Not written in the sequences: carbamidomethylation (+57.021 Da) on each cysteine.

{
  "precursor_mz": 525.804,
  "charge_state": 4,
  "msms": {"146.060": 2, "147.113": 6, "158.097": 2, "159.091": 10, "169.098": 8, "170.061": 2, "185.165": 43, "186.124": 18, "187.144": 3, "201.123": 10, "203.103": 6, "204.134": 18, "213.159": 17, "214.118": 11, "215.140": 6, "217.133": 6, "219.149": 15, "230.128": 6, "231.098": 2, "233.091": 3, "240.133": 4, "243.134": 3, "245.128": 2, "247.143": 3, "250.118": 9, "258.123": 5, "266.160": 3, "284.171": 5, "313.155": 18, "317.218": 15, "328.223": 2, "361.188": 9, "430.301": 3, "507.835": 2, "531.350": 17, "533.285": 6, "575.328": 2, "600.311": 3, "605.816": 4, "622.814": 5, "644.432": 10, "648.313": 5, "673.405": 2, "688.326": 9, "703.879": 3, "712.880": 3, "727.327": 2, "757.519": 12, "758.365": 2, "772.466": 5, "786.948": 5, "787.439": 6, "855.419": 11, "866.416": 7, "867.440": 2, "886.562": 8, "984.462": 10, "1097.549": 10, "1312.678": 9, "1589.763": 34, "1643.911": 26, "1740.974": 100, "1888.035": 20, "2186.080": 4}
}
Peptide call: IVFPAAKDEDKELITIIGK (near certain)
Modifications: none; Calculated mass: 2099.1878 Da; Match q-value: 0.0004; Species: Nematostella vectensis; Neutral mass: 2099.187 Da; Residues whose order the peaks leave open: I1-V2, A6-D10
Peak annotations: [(147.113, "y(1)"), (169.098, "PA internal"), (185.165, "a(2)"), (186.124, "y(2)-18"), (187.144, "IT-28 internal"), (204.134, "y(2)"), (213.159, "b(2)"), (215.140, "IT internal"), (217.133, "FP-28 internal"), (219.149, "VF-28 internal"), (240.133, "PAA internal"), (243.134, "EL internal"), (245.128, "FP internal"), (247.143, "VF internal"), (317.218, "y(3)"), (328.223, "LIT internal"), (430.301, "y(4)"), (507.835, "y(9)^2+"), (531.350, "y(5)"), (644.432, "y(6)"), (757.519, "y(7)"), (786.948, "y(14)^2+"), (886.562, "y(8)"), (1643.911, "y(15)"), (1740.974, "y(16)"), (1888.035, "y(17)")]

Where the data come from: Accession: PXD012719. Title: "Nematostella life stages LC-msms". Sample: Nematostella vectensis. Digestion was done with trypsin. For these measurements the instrument was Q Exactive. Fragment peaks have been charge-reduced to 1+ wherever their charge could be determined.